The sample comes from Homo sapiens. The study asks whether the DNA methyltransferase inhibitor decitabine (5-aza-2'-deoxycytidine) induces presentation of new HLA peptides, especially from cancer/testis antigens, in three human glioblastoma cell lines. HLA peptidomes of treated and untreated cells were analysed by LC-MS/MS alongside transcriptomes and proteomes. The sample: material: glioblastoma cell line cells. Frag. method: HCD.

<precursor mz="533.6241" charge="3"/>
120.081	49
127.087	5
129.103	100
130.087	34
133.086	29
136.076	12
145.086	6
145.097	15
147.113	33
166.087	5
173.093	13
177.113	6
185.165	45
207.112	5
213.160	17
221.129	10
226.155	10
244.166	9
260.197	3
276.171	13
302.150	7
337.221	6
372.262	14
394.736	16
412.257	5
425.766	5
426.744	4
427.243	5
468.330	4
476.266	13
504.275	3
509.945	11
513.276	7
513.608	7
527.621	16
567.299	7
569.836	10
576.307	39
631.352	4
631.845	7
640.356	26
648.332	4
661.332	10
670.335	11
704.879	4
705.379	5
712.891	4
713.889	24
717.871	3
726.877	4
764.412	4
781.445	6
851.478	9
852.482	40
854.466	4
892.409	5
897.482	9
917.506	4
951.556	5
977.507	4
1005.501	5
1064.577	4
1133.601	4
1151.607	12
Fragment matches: 147.113 is y1, 260.197 is y2, 337.221 is y6++, 394.736 is y7++, 917.506 is y8, 1064.577 is y9, 1151.607 is y10, 576.307 is y10++, 640.356 is y11++, 713.889 is y12++, 764.412 is y13++, 509.945 is y13+++, 173.093 is b2, 670.335 is b12++, 726.877 is b13++, 129.103 is y1-H2O, 130.087 is y1-NH3, 1133.601 is y10-H2O, 567.299 is y10-H2O++, 631.352 is y11-H2O++, 631.845 is y11-NH3++, 704.879 is y12-H2O++, 705.379 is y12-NH3++, 302.150 is b3-H2O, 661.332 is b12-H2O++, 717.871 is b13-H2O++, 145.097 is a2, 527.621 is prec-H2O+++, 276.171 is int. FK, 120.081 is imm. F
Possible identities:
1) ATFKSFEDRVGTIK - very high
PTMs: none
Chemical formula: C72H115N19O22
Error: +2.5 ppm
Backbone bonds with an ion: 10 of 13
Protein match: Tumor protein D54 (TPD52L2, O43399)
Neutral mass: 1597.850 Da
Residues whose order the peaks leave open: R9-T12